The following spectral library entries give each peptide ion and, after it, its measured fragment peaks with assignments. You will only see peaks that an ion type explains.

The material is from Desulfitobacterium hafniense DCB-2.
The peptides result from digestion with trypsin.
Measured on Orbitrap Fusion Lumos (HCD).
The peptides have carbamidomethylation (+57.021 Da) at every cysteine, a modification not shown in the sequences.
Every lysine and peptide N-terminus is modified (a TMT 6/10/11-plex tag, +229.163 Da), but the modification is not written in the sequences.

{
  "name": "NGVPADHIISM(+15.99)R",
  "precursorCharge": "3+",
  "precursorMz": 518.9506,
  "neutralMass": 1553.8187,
  "mz_array": [110.072, 141.103, 158.093, 169.098, 175.120, 223.157, 225.100, 230.172, 251.152, 253.095, 258.158, 284.126, 344.216, 345.191, 354.714, 366.180, 373.243, 386.713, 401.238, 409.189, 421.186, 451.741, 458.275, 460.746, 472.312, 497.618, 500.307, 517.289, 522.274, 534.271, 571.360, 635.358, 640.402, 668.397, 708.419, 766.399, 783.425, 823.447, 894.484, 902.473, 920.484, 991.537],
  "intensity_array": [77, 3, 5, 3, 13, 11, 7, 10, 5, 8, 5, 14, 9, 16, 9, 3, 4, 3, 46, 5, 6, 4, 76, 26, 34, 3, 90, 3, 18, 3, 53, 10, 5, 10, 15, 3, 100, 8, 5, 3, 4, 11],
  "label": ["immonium H", "PA-CO internal", "y1-NH3", "PA internal", "y1", "HI-CO internal", "DH-CO internal", "intact tag", "HI internal", "DH internal", "y2-CH4SO", "PAD internal", "b1", "y3-CH4SO", "y6-CH4SO(2+)", "DHI internal", "a2", "y6(2+)", "b2", "y3", "PADH internal", "b7-H2O(2+)", "y4-CH4SO", "b7(2+)", "a3", "prec-CH4SO(3+)", "b3", "b8(2+)", "y4", "PADHI internal", "y5-CH4SO", "y5", "a5", "b5", "y6-CH4SO", "b6-NH3", "b6", "y7-CH4SO", "y8-CH4SO", "b7-H2O", "b7", "y9-CH4SO"]
}
Assignment confidence: 99%

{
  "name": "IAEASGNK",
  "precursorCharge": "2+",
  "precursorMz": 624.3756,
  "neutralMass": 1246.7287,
  "mz_array": [230.171, 315.262, 343.256, 376.278, 414.295, 515.343, 543.337, 614.373, 615.368, 634.376, 688.388, 701.409, 705.414, 872.473, 905.493],
  "intensity_array": [100, 12, 11, 14, 4, 3, 10, 2, 3, 8, 4, 2, 8, 5, 11],
  "label": ["intact tag", "a1", "b1", "y1", "b2", "a3", "b3", "b4", "prec-H2O(2+)", "y4", "y5-NH3", "b5", "y5", "b7", "y7"]
}
Assignment confidence: 99%

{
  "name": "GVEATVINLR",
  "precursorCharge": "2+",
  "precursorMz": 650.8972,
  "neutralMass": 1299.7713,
  "mz_array": [158.093, 175.120, 200.140, 201.124, 228.135, 230.171, 259.198, 271.178, 287.193, 288.205, 358.267, 385.222, 386.263, 401.206, 402.249, 487.311, 515.306, 515.333, 586.343, 614.402, 641.891, 659.397, 669.382, 687.392, 715.450, 758.466, 768.450, 786.462, 899.545, 915.531, 1013.588],
  "intensity_array": [15, 59, 18, 5, 18, 54, 7, 19, 39, 14, 25, 21, 19, 5, 7, 12, 43, 9, 40, 9, 6, 14, 35, 100, 10, 19, 17, 70, 32, 24, 27],
  "label": ["y1-NH3", "y1", "IN-CO internal", "TV internal", "IN internal", "intact tag", "a1", "y2-NH3", "b1", "y2", "a2", "y3-NH3", "b2", "VEAT internal", "y3", "a3", "b3", "y4", "b4", "y5", "prec-H2O(2+)", "a5", "b5-H2O", "b5", "y6", "a6", "b6-H2O", "b6", "b7", "y8", "b8"]
}
Assignment confidence: 99%

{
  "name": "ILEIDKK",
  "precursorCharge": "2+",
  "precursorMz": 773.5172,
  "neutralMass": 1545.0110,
  "mz_array": [230.171, 315.261, 343.256, 376.278, 428.346, 456.341, 557.390, 585.384, 670.474, 698.469, 733.538, 813.497, 848.566, 961.651, 1072.685, 1090.694, 1170.755, 1203.779],
  "intensity_array": [100, 24, 28, 13, 3, 15, 5, 26, 2, 6, 35, 23, 10, 10, 2, 10, 3, 17],
  "label": ["intact tag", "a1", "b1", "y1", "a2", "b2", "a3", "b3", "a4", "b4", "y2", "b5", "y3", "y4", "y5-H2O", "y5", "b6", "y6"]
}
Assignment confidence: 99%

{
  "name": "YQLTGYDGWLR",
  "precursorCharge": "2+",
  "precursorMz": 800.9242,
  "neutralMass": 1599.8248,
  "mz_array": [136.077, 158.093, 159.093, 175.120, 193.098, 221.093, 230.172, 244.109, 271.178, 336.121, 365.241, 393.236, 437.171, 493.300, 521.296, 531.307, 606.386, 634.381, 735.428, 792.451, 866.418, 927.521, 955.510, 967.469, 1070.541, 1080.553, 1127.563, 1191.584, 1208.612],
  "intensity_array": [28, 12, 29, 55, 8, 6, 79, 17, 16, 7, 14, 30, 5, 11, 33, 100, 8, 29, 13, 15, 6, 5, 6, 8, 30, 13, 33, 23, 10],
  "label": ["immonium Y", "y1-NH3", "immonium W", "y1", "GY-CO internal", "GY internal", "intact tag", "GW internal", "y2-NH3", "GYD internal", "a1", "b1", "TGYD internal", "a2", "b2", "y4", "a3", "b3", "b4", "b5", "y7", "a6", "b6", "y8", "b7", "y9", "b8", "y10-NH3", "y10"]
}
Assignment confidence: 99%

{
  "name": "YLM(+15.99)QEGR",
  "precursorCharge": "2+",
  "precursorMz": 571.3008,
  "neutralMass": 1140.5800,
  "mz_array": [101.072, 112.088, 136.077, 157.109, 158.093, 175.120, 215.115, 230.172, 232.142, 344.158, 361.185, 365.241, 393.236, 472.217, 478.326, 489.244, 506.321, 539.301, 589.358, 653.356, 685.366, 717.417, 846.460, 903.481, 910.457],
  "intensity_array": [2, 3, 5, 2, 12, 19, 7, 30, 30, 2, 2, 33, 19, 6, 8, 4, 19, 100, 15, 3, 11, 11, 9, 3, 2],
  "label": ["immonium Q", "immonium R-NH3", "immonium Y", "y1-H2O", "y1-NH3", "y1", "y2-NH3", "intact tag", "y2", "y3-NH3", "y3", "a1", "b1", "y4-NH3", "a2", "y4", "b2", "prec-CH4SO(2+)", "b3-CH4SO", "b3", "y6-CH4SO", "b4-CH4SO", "b5-CH4SO", "b6-CH4SO", "b5"]
}
Assignment confidence: 99%